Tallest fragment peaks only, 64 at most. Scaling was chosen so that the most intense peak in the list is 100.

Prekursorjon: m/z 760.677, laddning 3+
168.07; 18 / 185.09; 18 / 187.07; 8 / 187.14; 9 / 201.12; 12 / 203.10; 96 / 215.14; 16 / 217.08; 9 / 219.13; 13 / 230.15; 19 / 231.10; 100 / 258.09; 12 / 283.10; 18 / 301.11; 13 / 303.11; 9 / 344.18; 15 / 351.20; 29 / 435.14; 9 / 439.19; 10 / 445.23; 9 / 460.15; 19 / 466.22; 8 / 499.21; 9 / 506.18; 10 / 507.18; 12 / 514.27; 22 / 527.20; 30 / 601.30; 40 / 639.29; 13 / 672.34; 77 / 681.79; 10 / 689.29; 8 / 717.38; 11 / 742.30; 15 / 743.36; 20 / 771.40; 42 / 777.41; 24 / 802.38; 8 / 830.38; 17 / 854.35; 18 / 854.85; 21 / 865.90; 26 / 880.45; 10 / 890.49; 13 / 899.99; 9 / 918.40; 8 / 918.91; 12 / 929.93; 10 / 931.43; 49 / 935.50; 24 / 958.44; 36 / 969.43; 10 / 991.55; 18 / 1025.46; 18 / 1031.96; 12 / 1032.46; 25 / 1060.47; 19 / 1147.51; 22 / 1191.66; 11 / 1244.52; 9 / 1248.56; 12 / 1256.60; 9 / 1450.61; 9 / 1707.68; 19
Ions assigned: 231.10 b2 | 203.10 a2 | 672.34 y6 | 931.43 y8 | 771.40 y7 | 601.30 y5 | 351.20 y3 | 1032.46 b9 | 1147.51 y10 | 514.27 y4 | 854.85 y15++ iso1 | 1060.47 y9 | 230.15 int(TK) | 460.15 int(PC[+57.0215]SD) | 1025.46 y18++ | 854.35 y15++ | 215.14 int(LT) | 344.18 b3 | 918.91 y16++ iso1 | 258.09 int(PC[+57.0215]) | 1248.56 y11 | 445.23 b4 | 1450.61 y13 | 217.08 int(DT) | 187.14 int(LT-CO) | 466.22 y8++ | 918.40 y16++
Putative peptide: TELTKPC[+57.0215]SDTSEC[+57.0215]VASYGFK
Certainty: 99%
Matched intensity: 58%
From protein: Integrin beta (NEMVEDRAFT_v1g91193, A7RRW0)
Protein's organism: Nematostella vectensis
Precursor neutral mass: 2279.009 Da
Residues whose order the peaks leave open: T1-E2, P6-C7, S8-D9, G18-K20

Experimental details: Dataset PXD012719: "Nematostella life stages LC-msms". Species: Nematostella vectensis. Protein digestion was performed with trypsin. Acquisition: HCD on Q Exactive.